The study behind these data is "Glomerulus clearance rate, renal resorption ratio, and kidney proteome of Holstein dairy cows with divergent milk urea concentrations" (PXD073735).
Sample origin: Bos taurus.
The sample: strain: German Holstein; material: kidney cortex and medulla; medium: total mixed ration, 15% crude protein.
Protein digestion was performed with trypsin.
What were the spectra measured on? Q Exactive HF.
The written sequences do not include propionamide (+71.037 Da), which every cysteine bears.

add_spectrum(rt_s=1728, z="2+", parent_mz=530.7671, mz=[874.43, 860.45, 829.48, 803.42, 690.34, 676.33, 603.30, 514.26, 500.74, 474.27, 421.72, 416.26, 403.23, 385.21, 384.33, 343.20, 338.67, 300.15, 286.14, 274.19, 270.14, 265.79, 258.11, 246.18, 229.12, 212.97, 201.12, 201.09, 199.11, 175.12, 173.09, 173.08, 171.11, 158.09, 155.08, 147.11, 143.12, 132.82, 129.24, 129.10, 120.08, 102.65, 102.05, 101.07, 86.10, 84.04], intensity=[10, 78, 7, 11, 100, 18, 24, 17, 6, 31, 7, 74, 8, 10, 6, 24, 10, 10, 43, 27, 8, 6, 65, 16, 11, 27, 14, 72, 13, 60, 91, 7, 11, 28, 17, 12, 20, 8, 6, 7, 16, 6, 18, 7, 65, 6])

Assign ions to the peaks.
ion	m/z
y(1)	175.12
y(2)	274.19
y(3)	403.23
y(4)	474.27
y(5)	603.30
y(6)	690.34
y(7)	803.42
y(8)	860.45
b(2)	201.09
b(3)	258.11
y(1)-NH3	158.09
y(8)-H2O^2	421.72
a(2)	173.09
GL-CO internal	143.12
GL internal	171.11
LS internal	201.12
EV internal	229.12
EGL internal	300.15
immonium E-H2O	84.04
immonium L/I	86.10
immonium E	102.05

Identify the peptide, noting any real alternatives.
AEGLSEAEVR, 99%

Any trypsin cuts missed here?
None.

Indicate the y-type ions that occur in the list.
y1, y2, y3, y4, y5, y6, y7 and y8.